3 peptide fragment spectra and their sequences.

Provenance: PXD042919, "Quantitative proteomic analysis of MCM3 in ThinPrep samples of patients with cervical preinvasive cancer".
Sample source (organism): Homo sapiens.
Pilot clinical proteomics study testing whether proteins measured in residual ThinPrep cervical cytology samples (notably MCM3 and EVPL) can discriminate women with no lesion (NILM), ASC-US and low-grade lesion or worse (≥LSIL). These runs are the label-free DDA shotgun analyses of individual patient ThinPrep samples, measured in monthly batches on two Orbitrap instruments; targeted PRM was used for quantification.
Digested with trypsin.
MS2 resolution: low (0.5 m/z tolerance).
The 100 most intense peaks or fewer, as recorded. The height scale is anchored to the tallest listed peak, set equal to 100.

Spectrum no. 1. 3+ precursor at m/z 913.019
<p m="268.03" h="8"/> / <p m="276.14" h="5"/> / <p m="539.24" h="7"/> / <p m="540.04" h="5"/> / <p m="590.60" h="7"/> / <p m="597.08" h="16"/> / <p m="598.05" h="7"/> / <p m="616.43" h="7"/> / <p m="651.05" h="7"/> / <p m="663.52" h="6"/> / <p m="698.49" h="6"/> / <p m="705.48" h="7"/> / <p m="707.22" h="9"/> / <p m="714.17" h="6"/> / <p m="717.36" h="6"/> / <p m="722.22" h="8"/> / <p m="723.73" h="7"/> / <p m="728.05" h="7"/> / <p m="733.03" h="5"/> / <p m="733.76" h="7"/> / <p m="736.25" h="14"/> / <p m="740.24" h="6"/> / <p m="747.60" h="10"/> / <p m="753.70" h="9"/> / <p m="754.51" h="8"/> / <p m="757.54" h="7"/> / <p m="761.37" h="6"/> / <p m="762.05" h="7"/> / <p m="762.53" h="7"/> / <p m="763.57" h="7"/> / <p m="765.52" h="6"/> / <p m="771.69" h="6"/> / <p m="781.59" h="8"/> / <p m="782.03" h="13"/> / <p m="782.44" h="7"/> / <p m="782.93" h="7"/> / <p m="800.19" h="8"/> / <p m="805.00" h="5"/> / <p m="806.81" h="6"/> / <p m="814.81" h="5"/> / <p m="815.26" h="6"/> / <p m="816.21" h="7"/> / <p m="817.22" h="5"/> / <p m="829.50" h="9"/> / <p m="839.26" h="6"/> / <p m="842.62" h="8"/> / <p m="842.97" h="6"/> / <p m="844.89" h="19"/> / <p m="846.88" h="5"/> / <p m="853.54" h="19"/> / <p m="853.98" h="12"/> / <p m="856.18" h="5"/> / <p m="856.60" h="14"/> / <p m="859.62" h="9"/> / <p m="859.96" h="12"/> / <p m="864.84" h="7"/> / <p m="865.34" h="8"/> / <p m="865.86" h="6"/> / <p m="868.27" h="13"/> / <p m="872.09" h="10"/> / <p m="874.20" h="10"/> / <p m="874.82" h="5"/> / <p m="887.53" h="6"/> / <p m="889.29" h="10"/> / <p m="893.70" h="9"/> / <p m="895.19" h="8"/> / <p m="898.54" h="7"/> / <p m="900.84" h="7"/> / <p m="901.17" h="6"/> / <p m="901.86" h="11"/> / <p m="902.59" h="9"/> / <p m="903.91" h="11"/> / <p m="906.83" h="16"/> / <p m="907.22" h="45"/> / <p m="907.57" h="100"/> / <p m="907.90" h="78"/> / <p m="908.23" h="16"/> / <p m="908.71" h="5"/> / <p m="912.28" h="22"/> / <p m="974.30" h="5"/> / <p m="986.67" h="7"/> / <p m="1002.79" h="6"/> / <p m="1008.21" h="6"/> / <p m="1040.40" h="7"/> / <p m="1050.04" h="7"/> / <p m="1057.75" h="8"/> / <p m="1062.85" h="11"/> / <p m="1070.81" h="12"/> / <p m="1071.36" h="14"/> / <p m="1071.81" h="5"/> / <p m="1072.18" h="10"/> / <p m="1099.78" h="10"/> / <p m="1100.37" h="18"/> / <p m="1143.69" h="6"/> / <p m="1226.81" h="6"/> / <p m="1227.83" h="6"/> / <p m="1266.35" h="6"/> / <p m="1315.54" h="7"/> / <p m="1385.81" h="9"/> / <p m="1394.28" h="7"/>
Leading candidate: QRPNSC[Carbamidomethyl]DRGSGQQGGGSGC[Carbamidomethyl]GHGSGGC[Carbamidomethyl]C[Carbamidomethyl], probability 0.90
Mods: carbamidomethylation on C6, carbamidomethylation on C19, carbamidomethylation on C26 and carbamidomethylation on C27
Monoisotopic mass: 2736.0354 Da
Species: Homo sapiens
Stretches of unproven order: Q1-Q13, G14-S17, C19-H21, S23-C27
Peak identities:
597.08	y(6)
598.05	y(6) iso1
736.25	b(13)(2+)
856.60	b(17)-H2O(2+)
865.34	b(17)(2+)
893.70	b(18)(2+)
907.22	parent-H2O(3+)
1008.21	y(10)
1070.81	b(21)(2+)
1099.78	b(22)(2+)
1266.35	y(14)

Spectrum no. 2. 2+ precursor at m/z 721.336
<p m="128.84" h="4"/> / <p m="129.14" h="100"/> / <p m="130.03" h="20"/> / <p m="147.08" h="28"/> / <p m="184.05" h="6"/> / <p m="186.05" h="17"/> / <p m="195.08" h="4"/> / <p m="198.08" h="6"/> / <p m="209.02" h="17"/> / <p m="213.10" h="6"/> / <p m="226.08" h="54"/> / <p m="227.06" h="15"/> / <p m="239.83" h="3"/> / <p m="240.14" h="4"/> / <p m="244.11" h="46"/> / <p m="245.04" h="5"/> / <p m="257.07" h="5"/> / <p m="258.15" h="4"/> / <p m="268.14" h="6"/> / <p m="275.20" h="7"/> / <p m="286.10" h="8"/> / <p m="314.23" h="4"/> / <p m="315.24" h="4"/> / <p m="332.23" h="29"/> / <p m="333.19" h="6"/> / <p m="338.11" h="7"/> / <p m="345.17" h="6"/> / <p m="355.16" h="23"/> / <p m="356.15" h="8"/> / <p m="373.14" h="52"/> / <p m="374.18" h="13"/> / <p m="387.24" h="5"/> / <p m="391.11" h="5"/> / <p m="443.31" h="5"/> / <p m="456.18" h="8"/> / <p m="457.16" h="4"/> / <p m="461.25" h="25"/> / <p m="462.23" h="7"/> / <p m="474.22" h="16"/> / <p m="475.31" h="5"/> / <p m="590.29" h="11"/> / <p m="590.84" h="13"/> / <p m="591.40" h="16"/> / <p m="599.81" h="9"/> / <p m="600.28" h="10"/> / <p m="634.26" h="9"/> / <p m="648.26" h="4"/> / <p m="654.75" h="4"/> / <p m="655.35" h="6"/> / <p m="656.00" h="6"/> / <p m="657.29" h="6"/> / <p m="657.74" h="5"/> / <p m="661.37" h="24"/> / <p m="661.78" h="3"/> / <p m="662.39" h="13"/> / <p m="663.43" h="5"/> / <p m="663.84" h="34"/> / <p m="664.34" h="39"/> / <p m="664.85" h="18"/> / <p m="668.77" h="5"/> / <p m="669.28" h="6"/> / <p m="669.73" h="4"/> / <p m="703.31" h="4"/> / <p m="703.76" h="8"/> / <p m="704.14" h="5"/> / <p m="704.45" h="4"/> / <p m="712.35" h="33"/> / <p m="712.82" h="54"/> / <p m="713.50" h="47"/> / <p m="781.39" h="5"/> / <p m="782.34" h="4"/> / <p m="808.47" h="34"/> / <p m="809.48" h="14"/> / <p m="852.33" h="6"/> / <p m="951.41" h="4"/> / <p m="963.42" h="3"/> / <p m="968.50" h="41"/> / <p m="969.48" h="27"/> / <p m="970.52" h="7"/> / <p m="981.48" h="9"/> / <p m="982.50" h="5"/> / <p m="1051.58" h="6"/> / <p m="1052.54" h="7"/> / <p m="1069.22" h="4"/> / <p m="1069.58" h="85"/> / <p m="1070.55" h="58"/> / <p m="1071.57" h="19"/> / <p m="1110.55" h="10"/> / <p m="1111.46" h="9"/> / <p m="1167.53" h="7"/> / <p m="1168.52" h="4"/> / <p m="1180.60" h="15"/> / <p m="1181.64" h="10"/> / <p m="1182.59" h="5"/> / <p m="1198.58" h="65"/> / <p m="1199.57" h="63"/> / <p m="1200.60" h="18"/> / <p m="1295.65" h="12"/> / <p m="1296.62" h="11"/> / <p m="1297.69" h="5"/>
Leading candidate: ENFTAGSDC[Carbamidomethyl]VTLK, probability 0.98
Mods: carbamidomethylation on C9
Monoisotopic mass: 1440.6555 Da
Species: Homo sapiens
Stretches of unproven order: E1-N2, T4-L12
Peak identities:
129.14	y(1)-H2O
147.08	y(1)
226.08	b(2)-H2O
244.11	b(2)
373.14	b(3)-H2O
391.11	b(3)
443.31	y(4)-NH3
474.22	b(4)-H2O
590.84	y(11)-H2O(2+)
600.28	y(11)(2+)
712.82	parent-H2O(2+)
1051.58	y(10)
1180.60	y(11)-H2O
1181.64	y(11)-H2O iso1
1198.58	y(11)
1295.65	b(12)
1296.62	b(12) iso1

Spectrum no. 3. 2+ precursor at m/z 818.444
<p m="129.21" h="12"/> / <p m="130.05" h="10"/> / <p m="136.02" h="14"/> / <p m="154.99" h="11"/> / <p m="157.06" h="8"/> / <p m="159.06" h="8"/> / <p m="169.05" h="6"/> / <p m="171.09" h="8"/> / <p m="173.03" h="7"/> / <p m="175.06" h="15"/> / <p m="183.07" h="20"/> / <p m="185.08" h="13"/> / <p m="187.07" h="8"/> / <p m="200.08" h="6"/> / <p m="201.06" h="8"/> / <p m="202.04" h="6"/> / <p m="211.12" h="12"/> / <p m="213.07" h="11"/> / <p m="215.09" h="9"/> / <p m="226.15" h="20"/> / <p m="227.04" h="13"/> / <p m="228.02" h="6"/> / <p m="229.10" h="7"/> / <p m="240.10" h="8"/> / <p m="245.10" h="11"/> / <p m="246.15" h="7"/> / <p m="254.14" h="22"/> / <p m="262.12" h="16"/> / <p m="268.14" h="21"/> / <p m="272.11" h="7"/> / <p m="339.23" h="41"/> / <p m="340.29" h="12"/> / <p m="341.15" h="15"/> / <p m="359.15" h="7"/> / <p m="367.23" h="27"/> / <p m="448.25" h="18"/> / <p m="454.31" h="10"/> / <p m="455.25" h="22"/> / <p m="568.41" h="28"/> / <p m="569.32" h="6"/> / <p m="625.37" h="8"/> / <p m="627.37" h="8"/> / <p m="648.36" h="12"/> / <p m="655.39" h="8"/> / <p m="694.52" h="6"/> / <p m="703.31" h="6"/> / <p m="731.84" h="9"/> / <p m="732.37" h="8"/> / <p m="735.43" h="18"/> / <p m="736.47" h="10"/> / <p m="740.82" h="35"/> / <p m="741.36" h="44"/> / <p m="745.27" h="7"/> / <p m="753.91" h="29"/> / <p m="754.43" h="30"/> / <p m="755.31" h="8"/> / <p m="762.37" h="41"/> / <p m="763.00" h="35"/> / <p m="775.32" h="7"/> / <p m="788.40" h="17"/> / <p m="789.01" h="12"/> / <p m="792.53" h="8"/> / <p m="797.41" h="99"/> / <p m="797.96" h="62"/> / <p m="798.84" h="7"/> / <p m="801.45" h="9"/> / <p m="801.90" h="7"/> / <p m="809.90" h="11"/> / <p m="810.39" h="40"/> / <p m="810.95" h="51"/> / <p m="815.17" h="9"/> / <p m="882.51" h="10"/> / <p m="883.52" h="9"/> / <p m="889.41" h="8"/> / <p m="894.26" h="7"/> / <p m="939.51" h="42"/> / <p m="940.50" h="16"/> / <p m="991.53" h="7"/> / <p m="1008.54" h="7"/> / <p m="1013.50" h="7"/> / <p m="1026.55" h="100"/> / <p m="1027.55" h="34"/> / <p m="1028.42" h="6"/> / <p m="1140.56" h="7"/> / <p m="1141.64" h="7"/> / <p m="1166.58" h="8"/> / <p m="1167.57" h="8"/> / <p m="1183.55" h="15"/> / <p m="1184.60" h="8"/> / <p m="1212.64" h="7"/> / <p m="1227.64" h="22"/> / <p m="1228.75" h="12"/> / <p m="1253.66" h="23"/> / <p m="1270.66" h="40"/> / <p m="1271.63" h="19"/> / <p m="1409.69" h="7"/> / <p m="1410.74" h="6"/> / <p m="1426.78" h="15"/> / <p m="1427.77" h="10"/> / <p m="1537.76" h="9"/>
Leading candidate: LPGVSRSGFSSISVSR, probability 0.99
Mods: none
Monoisotopic mass: 1634.8740 Da
Stretches of unproven order: S11-I12, S13-V14
Peak identities:
157.06	y(1)-H2O
175.06	y(1)
183.07	a(2)
211.12	b(2)
240.10	a(3)
245.10	y(2)-NH3
262.12	y(2)
268.14	b(3)
339.23	a(4)
367.23	b(4)
448.25	y(4)
454.31	b(5)
648.36	y(6)
735.43	y(7)
736.47	y(7) iso1
754.43	b(8)
755.31	b(8) iso1
762.37	y(15)(2+)
810.39	parent-NH3(2+)
882.51	y(8)
939.51	y(9)
940.50	y(9) iso1
1008.54	y(10)-H2O
1026.55	y(10)
1027.55	y(10) iso1